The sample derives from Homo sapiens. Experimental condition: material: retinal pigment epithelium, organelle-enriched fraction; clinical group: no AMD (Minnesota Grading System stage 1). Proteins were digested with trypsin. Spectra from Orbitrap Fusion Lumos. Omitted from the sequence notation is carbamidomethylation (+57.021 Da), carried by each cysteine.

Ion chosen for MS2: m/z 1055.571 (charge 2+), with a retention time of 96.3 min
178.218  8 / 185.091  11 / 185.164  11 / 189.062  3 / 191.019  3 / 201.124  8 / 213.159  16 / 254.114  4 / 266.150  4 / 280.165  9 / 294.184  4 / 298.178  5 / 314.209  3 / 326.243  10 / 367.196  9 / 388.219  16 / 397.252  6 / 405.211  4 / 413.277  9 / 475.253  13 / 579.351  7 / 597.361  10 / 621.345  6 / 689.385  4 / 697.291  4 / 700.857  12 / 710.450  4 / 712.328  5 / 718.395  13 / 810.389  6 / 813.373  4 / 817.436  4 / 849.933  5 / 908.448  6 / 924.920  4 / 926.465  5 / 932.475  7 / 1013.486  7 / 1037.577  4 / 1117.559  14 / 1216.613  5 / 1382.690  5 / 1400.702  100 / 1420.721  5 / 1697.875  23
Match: VLLSPSIPSVGQDQTLSPGSK
P(correct): 99%
Alternatives: none close
Modified residues: none
Bond coverage: 12 of 20
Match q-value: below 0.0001
From protein: Apoptosis-stimulating of p53 protein 2 (TP53BP2, Q13625)
Organism: Homo sapiens
Precursor neutral mass: 2109.127 Da
Marked peaks: 185.091 = int SP, 185.164 = a2, 201.124 = int LS, 213.159 = b2, 280.165 = int LSP-H2O, 298.178 = int LSP, 314.209 = int LLS, 326.243 = b3, 388.219 = y4, 413.277 = b4, 475.253 = y5, 579.351 = b6-H2O, 597.361 = b6, 689.385 = y7, 700.857 = y14++, 710.450 = b7, 817.436 = y8, 932.475 = y9, 1117.559 = y11, 1216.613 = y12, 1382.690 = y14-H2O, 1400.702 = y14, 1697.875 = y17